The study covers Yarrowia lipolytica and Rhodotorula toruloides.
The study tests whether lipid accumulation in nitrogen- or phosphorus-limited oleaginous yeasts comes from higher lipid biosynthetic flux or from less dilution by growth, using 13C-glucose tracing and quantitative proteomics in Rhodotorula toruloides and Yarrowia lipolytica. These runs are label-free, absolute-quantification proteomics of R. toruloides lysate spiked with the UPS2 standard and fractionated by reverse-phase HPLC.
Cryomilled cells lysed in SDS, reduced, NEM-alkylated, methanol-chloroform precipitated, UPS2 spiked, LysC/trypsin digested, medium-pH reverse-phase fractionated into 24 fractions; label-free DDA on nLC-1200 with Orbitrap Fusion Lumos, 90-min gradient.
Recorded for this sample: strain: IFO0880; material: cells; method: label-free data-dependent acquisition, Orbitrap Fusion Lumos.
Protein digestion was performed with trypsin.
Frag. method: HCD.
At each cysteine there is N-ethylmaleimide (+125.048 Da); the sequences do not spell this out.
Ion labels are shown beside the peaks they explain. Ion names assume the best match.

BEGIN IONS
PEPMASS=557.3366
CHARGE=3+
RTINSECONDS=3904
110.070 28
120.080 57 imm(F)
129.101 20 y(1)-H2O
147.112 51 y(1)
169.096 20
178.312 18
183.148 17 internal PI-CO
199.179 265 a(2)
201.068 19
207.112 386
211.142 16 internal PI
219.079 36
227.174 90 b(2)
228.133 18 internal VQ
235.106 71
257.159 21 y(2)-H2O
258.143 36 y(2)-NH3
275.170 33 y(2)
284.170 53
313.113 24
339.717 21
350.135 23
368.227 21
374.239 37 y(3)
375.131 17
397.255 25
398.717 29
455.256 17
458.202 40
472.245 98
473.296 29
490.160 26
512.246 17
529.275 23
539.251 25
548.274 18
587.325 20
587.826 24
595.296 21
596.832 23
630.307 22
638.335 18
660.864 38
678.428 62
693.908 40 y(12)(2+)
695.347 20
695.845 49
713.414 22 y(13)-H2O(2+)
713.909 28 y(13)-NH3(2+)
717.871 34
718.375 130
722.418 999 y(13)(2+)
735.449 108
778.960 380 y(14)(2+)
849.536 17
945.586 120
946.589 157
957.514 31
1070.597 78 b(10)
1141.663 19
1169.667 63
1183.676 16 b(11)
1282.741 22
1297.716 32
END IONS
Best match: ILGGTVFREPIIVQK, firm, 99%
Chemical formula: C78H132N20O20
Calculated monoisotopic mass: 1668.9927 Da
Precursor error: -2.8 ppm
Matched intensity: 51%
Bonds covered: 8 of 14
Order not shown by the fragments: G4-P10